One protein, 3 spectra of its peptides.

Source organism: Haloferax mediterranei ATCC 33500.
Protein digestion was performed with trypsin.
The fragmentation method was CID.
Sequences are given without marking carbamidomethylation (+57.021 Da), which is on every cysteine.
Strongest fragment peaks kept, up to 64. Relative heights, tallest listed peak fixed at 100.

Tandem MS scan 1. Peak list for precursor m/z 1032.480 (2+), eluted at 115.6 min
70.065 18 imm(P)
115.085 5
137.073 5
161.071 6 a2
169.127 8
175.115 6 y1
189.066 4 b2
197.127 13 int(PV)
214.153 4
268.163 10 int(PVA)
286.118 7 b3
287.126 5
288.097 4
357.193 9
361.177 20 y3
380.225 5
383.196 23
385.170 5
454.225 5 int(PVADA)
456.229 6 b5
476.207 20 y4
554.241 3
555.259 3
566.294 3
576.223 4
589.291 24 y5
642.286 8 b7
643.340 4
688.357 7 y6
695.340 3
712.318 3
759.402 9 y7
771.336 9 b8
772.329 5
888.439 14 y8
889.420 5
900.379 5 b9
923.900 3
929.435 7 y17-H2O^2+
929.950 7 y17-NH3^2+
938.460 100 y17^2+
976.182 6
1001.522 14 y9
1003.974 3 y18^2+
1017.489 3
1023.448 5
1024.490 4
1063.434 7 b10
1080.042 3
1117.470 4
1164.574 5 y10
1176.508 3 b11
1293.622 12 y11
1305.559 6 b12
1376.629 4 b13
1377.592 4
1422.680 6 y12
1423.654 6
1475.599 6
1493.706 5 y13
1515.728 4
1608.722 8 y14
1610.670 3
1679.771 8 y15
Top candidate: GMPVADAEEYLEAVIDGER
Match confidence: confident

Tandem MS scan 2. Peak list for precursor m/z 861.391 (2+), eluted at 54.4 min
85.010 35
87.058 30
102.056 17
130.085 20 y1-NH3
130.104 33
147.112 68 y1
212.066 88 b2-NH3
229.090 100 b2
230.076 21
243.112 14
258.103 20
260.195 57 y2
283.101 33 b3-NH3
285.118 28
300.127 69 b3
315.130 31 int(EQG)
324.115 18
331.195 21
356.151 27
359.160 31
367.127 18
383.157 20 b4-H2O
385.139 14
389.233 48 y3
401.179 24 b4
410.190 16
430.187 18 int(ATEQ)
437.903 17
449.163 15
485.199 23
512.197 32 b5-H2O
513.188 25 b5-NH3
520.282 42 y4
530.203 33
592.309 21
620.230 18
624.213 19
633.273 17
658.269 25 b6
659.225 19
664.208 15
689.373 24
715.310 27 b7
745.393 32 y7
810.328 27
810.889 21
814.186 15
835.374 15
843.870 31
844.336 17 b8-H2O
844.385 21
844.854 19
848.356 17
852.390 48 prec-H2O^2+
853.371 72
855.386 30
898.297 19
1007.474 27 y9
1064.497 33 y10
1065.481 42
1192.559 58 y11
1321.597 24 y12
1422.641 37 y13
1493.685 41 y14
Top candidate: NNATEQGFDGPAMEIK
Match confidence: confident

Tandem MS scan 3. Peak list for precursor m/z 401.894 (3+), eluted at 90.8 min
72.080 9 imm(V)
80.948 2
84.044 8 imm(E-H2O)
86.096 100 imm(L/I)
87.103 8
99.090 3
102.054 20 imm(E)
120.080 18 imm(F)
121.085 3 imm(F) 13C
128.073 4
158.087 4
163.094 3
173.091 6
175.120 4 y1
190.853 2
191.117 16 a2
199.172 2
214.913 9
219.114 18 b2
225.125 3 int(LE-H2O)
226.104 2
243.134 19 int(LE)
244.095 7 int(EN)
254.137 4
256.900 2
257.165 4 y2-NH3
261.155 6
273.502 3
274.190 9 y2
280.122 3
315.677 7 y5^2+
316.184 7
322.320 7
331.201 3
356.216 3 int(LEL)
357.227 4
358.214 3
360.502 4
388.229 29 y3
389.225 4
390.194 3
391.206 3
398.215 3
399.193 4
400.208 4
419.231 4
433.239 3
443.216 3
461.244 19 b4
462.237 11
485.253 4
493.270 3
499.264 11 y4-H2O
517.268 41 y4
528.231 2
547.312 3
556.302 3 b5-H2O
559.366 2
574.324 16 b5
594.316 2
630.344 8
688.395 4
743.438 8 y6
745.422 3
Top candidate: AFLELLENVR
Match confidence: confident

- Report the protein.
  Large ribosomal subunit protein uL22 (rpl22P, I3R7Q4).

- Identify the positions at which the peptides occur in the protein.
  GMPVADAEEYLEAVIDGER (38-56), AFLELLENVR (88-97), NNATEQGFDGPAMEIK (98-113).

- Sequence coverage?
  45 of 153 residues (29%).